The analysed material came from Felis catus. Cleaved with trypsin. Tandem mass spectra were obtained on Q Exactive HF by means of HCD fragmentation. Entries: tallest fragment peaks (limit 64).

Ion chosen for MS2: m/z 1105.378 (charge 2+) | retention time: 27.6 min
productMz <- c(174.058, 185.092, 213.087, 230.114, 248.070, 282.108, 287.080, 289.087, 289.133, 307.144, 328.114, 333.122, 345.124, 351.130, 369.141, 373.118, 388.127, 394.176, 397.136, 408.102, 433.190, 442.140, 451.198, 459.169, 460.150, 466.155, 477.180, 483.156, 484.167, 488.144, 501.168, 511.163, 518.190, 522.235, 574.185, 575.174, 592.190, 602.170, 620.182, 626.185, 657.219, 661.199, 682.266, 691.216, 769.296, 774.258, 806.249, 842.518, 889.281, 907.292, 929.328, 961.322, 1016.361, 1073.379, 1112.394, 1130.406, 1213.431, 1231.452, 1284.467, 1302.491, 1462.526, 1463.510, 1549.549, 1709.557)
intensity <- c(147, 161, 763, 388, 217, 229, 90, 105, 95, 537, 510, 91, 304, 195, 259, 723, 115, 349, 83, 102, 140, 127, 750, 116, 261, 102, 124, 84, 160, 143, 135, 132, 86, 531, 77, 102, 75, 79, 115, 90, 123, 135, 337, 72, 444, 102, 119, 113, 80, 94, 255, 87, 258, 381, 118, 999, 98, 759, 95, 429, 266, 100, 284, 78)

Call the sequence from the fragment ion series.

With m/z 1105.378 and charge 2+, the precursor has a neutral mass of 2208.741 Da.

y series (read from the C-terminus; start 19.018, water plus a proton):
y2 307.144: +288.126 = a gap that could be C(+57.02) + K
y3 394.176: +87.032 = S
y4 451.198: +57.022 = G
y5 522.235: +71.037 = A
y6 682.266: +160.031 = C(+57.02)
y7 769.296: +87.030 = S
y8 929.328: +160.032 = C(+57.02)
y9 1016.361: +87.033 = S
y10 1073.379: +57.018 = G
y11 1130.406: +57.027 = G
y12 1231.452: +101.046 = T
y13 1302.491: +71.039 = A
y14 1462.526: +160.035 = C(+57.02)
y15 1549.549: +87.023 = S
Gap from the last y ion to MH+: 660.20 = a stretch that the mass alone does not identify

b ladder (N-terminus first), start = proton (1.007):
b1 174.058: +173.051 = M with the terminal +42.01
b2 289.087: +115.029 = D
b4 501.168: +212.081 = a gap that could be D + P
b5 661.199: +160.031 = C(+57.02)

What the steps support is [Acetyl]-MD<212.081>C[Carbamidomethyl]SC[Carbamidomethyl]ATGGSC[Carbamidomethyl]SC[Carbamidomethyl]AGS<288.126>; they leave the rest open.

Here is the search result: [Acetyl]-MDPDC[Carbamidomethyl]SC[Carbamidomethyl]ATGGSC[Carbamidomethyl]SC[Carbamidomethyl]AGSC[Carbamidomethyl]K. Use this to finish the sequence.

PD weighs 212.080, for the gap of 212.081.
C[Carbamidomethyl]K weighs 288.126, for the gap of 288.126.
Whole peptide: calculated 2208.731 Da, measured 2208.741.

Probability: 99%
Peak assignments: b1 174.058 | int(DP-CO) 185.092 | int(DP) 213.087 | int(ATG) 230.114 | int(C[Carbamidomethyl]S) 248.070 | b2 289.087 | y2-H2O 289.133 | y2 307.144 | int(DPD) 328.114 | int(C[Carbamidomethyl]AT) 333.122 | int(PDC[Carbamidomethyl]) 373.118 | y3 394.176 | int(C[Carbamidomethyl]SC[Carbamidomethyl]) 408.102 | y4-H2O 433.190 | y4 451.198 | int(PDC[Carbamidomethyl]S) 460.150 | b4-H2O 483.156 | int(DPDC[Carbamidomethyl]) 488.144 | b4 501.168 | y5 522.235 | int(PDC[Carbamidomethyl]SC[Carbamidomethyl]) 620.182 | b5 661.199 | y6 682.266 | int(PDC[Carbamidomethyl]SC[Carbamidomethyl]A) 691.216 | y7 769.296 | y8 929.328 | y9 1016.361 | y10 1073.379 | y11-H2O 1112.394 | y11 1130.406 | y12-H2O 1213.431 | y12 1231.452 | y13-H2O 1284.467 | y13 1302.491 | y14 1462.526 | y15 1549.549